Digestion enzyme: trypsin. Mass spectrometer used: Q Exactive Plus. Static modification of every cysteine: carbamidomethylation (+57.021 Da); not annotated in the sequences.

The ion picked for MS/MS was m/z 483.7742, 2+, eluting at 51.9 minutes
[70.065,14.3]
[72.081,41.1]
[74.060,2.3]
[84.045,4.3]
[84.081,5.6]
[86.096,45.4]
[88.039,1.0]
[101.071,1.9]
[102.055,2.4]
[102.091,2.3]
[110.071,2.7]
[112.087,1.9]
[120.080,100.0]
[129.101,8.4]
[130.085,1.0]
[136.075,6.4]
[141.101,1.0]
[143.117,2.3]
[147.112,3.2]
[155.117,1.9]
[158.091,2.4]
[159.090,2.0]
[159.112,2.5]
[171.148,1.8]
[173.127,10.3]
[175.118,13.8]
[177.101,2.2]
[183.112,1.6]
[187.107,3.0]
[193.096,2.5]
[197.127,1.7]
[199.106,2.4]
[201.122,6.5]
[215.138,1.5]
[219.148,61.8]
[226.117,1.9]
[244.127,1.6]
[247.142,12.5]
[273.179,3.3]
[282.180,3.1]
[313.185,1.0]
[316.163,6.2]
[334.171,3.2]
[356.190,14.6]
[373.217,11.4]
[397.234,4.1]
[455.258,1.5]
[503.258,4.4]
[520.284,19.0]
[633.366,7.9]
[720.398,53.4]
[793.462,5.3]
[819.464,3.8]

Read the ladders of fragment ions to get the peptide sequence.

Precursor m/z 483.7742 at 2+ works out to 965.534 Da neutral mass.

y ladder from the C-terminus, baseline water + proton = 19.018:
y1 175.118: +156.100 = R
y3 373.217: +198.099 = a gap consistent with P + T
y4 520.284: +147.067 = F
y5 633.366: +113.082 = L/I
y6 720.398: +87.032 = S
y7 819.464: +99.066 = V
From: last y ion; to: whole peptide (MH+); difference: 147.08 = F

b series, reading in from the N-terminus, initial value a proton (1.007):
b2 247.142: +246.135 = a gap consistent with F + V
b3 334.171: +87.029 = S

That gives FVSLF(198.099 Da)R; these steps do not settle the rest. Any L could be I.

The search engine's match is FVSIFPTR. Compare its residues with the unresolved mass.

198.099 = PT (calculated 198.100)
Total: 965.533 Da calculated, 965.534 Da from the precursor.

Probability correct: 99%
Ions assigned:
ion	m/z
y1	175.118
y3	373.217
y4	520.284
y5	633.366
y6	720.398
y7	819.464
b2	247.142
b3	334.171
y1-NH3	158.091
y3-NH3	356.190
y4-NH3	503.258
b3-H2O	316.163
a2	219.148
int(VS-CO)	159.112
int(SI-CO)	173.127
int(SI-H2O)	183.112
int(VS)	187.107
int(PT)	199.106
int(SI)	201.122
imm. P	70.065
imm. V	72.081
imm. T	74.060
imm. L/I	86.096
imm. R-NH3	112.087
imm. F	120.080